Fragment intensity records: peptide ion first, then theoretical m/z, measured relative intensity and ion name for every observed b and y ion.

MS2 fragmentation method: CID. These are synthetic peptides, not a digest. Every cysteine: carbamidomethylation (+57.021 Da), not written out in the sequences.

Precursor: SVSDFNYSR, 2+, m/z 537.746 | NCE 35
175.119 : 200 = y1
187.108 : 2000 = b2
262.151 : 600 = y2
274.140 : 400 = b3
343.666 : 100 = y5++
389.167 : 600 = b4
425.214 : 600 = y3
444.696 : 2100 = y7++
494.230 : 200 = y8++
650.278 : 200 = b6
686.326 : 1400 = y5
801.353 : 1100 = y6
813.341 : 200 = b7
888.385 : 10000 = y7

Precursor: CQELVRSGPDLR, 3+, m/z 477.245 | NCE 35
175.119 : 300 = y1
250.645 : 200 = y4++
288.203 : 7998 = y2
289.096 : 2000 = b2
322.672 : 200 = y6++
393.700 : 400 = b6++
400.722 : 1801 = y7++
403.230 : 200 = y3
418.139 : 800 = b3
437.216 : 200 = b7++
450.257 : 1899 = y8++
465.727 : 3701 = b8++
500.283 : 500 = y4
506.799 : 1700 = y9++
514.253 : 600 = b9++
531.223 : 900 = b4
557.304 : 300 = y5
571.767 : 10000 = b10++
628.309 : 200 = b11++
630.292 : 400 = b5
635.349 : 800 = y11++
644.336 : 700 = y6
786.393 : 200 = b6
930.446 : 100 = b8

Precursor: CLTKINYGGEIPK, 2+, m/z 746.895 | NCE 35
244.166 : 3301 = y2
274.122 : 1000 = b2
300.671 : 200 = y6++
357.250 : 1200 = y3
365.699 : 200 = b6++
375.170 : 2100 = b3
382.203 : 100 = y7++
439.224 : 1500 = y8++
447.231 : 200 = b7++
475.742 : 300 = b8++
486.292 : 700 = y4
495.766 : 200 = y9++
503.265 : 2400 = b4
504.253 : 800 = b9++
543.314 : 1000 = y5
559.814 : 1300 = y10++
568.774 : 1801 = b10++
600.335 : 3401 = y6
610.338 : 3000 = y11++
616.349 : 4199 = b5
625.316 : 2000 = b11++
666.880 : 800 = y12++
673.842 : 1000 = b12++
730.392 : 6099 = b6
763.398 : 2000 = y7
877.441 : 6401 = y8
893.455 : 800 = b7
950.476 : 500 = b8
990.525 : 5898 = y9
1007.498 : 300 = b9
1118.620 : 2900 = y10
1136.541 : 2100 = b10
1219.668 : 2300 = y11
1249.625 : 10000 = b11
1346.677 : 400 = b12

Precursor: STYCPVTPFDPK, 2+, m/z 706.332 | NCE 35
244.166 : 1500 = y2
352.150 : 200 = b3
359.193 : 100 = y3
450.745 : 100 = y8++
506.261 : 100 = y4
512.181 : 2100 = b4
530.760 : 1801 = y9++
603.314 : 4199 = y5
609.234 : 100 = b5
612.292 : 2900 = y10++
662.816 : 400 = y11++
803.430 : 300 = y7
809.350 : 2500 = b7
900.483 : 10000 = y8
1053.471 : 200 = b9
1060.513 : 1700 = y9
1168.498 : 4500 = b10
1223.577 : 300 = y10

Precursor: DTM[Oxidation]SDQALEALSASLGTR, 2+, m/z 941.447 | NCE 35
333.188 : 1200 = y3
446.272 : 1400 = y4
451.149 : 100 = b4
533.304 : 4600 = y5
566.176 : 500 = b5
604.341 : 3701 = y6
658.862 : 100 = y13++
691.373 : 10000 = y7
694.235 : 500 = b6
759.892 : 200 = y15++
765.272 : 1500 = b7
804.457 : 3301 = y8
833.409 : 700 = y16++
875.495 : 4800 = y9
878.356 : 2500 = b8
883.933 : 600 = y17++
1004.537 : 5000 = y10
1007.399 : 2500 = b9
1078.436 : 2400 = b10
1117.621 : 2900 = y11
1188.658 : 1500 = y12
1191.520 : 7100 = b11
1278.552 : 2700 = b12
1316.717 : 900 = y13
1349.589 : 2000 = b13
1431.744 : 400 = y14
1436.621 : 1200 = b14
1518.776 : 600 = y15
1549.705 : 600 = b15
1606.726 : 200 = b16
1707.774 : 300 = b17

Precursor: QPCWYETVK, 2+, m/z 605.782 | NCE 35
347.229 : 3333 = y3
476.271 : 6001 = y4
493.226 : 7334 = y7++
639.335 : 10000 = y5
825.414 : 3333 = y6
985.445 : 667 = y7

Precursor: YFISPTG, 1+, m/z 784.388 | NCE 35
274.140 : 10000 = y3
311.139 : 2300 = b2
361.172 : 7202 = y4
424.223 : 1600 = b3
474.256 : 2400 = y5
511.255 : 8799 = b4
608.308 : 1600 = b5
621.324 : 300 = y6
709.356 : 3701 = b6

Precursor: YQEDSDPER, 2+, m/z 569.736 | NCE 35
175.119 : 200 = y1
292.129 : 3601 = b2
304.162 : 300 = y2
401.214 : 3701 = y3
421.172 : 800 = b3
488.204 : 900 = y8++
516.241 : 3501 = y4
536.199 : 1100 = b4
603.273 : 1000 = y5
623.231 : 300 = b5
718.300 : 2300 = y6
738.258 : 2000 = b6
835.310 : 100 = b7
847.343 : 10000 = y7
964.353 : 300 = b8
975.401 : 200 = y8

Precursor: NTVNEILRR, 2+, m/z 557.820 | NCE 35
175.119 : 4722 = y1
216.098 : 2639 = b2
315.166 : 1805 = b3
331.220 : 695 = y2
343.719 : 695 = y5++
400.741 : 1528 = y6++
429.209 : 833 = b4
444.304 : 2084 = y3
450.275 : 4167 = y7++
470.764 : 833 = b8++
500.799 : 2778 = y8++
671.336 : 833 = b6
686.431 : 2222 = y5
784.420 : 4583 = b7
800.474 : 2361 = y6
899.542 : 972 = y7
940.521 : 10000 = b8

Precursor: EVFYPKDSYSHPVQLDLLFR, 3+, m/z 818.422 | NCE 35
322.187 : 200 = y2
376.187 : 600 = b3
435.271 : 200 = y3
539.250 : 200 = b4
548.355 : 2200 = y4
550.827 : 1600 = y9++
619.356 : 400 = y10++
663.382 : 1300 = y5
677.309 : 900 = b11++
725.836 : 100 = b12++
744.404 : 100 = y12++
775.370 : 1300 = b13++
776.466 : 1200 = y6
787.920 : 2000 = y13++
839.399 : 400 = b14++
845.433 : 600 = y14++
879.425 : 600 = b7
895.941 : 300 = b15++
904.525 : 2100 = y7
909.481 : 500 = y15++
953.455 : 1500 = b16++
958.007 : 10000 = y16++
1003.594 : 800 = y8
1039.539 : 1500 = y17++
1066.539 : 200 = b18++
1100.646 : 5298 = y9
1113.073 : 2200 = y18++
1129.520 : 100 = b9
1140.073 : 200 = b19++
1216.552 : 400 = b10
1237.705 : 200 = y10
1353.611 : 1100 = b11

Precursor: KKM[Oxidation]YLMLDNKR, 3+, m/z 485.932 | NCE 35
175.119 : 2000 = y1
209.132 : 1428 = y3++
257.197 : 286 = b2
266.646 : 857 = y4++
303.214 : 571 = y2
323.188 : 1714 = y5++
340.694 : 571 = b5++
388.708 : 2571 = y6++
404.233 : 286 = b3
406.214 : 1714 = b6++
417.257 : 3999 = y3
445.250 : 857 = y7++
462.756 : 1714 = b7++
520.269 : 857 = b8++
526.781 : 1143 = y8++
532.284 : 6855 = y4
567.296 : 571 = b4
577.291 : 571 = b9++
600.299 : 3713 = y9++
641.338 : 1143 = b10++
645.368 : 6572 = y5
664.347 : 10000 = y10++
680.380 : 857 = b5
776.408 : 2571 = y6
811.420 : 857 = b6
1039.531 : 286 = b8

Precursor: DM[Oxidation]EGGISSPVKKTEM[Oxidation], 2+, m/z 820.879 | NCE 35
506.155 : 588 = b5
524.238 : 1765 = y4
619.239 : 1177 = b6
625.326 : 3530 = y12++
652.333 : 1765 = y5
673.835 : 1177 = b13++
689.848 : 2354 = y13++
706.271 : 2942 = b7
738.356 : 3530 = b14++
763.365 : 10000 = y14++
793.303 : 1177 = b8
848.455 : 4119 = y7
935.487 : 2942 = y8
1022.519 : 5884 = y9
1245.614 : 1177 = b12
1249.646 : 588 = y12

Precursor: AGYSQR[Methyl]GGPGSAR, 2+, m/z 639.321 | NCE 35
246.156 : 400 = y2
292.129 : 500 = b3
301.156 : 200 = y7++
333.188 : 500 = y3
379.161 : 500 = b4
386.215 : 400 = y8++
390.210 : 100 = y4
450.244 : 500 = y9++
473.230 : 100 = b10++
487.262 : 2200 = y5
493.760 : 700 = y10++
507.220 : 800 = b5
516.747 : 800 = b11++
544.284 : 2200 = y6
552.265 : 400 = b12++
575.292 : 700 = y11++
601.305 : 10000 = y7
603.802 : 1100 = y12++
677.337 : 1801 = b6
734.358 : 500 = b7
771.422 : 100 = y8
791.379 : 2600 = b8
888.432 : 100 = b9
945.454 : 1000 = b10
986.513 : 100 = y10
1032.486 : 1300 = b11
1103.523 : 3401 = b12
1149.576 : 200 = y11

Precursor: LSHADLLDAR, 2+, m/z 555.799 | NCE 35
175.119 : 200 = y1
246.156 : 5098 = y2
338.182 : 800 = b3
361.183 : 500 = y3
409.219 : 900 = b4
455.741 : 10000 = y8++
474.267 : 600 = y4
499.257 : 1200 = y9++
524.246 : 900 = b5
587.351 : 900 = y5
637.330 : 700 = b6
702.378 : 2100 = y6
750.414 : 500 = b7
773.415 : 2700 = y7
865.441 : 5098 = b8
910.474 : 300 = y8
936.479 : 100 = b9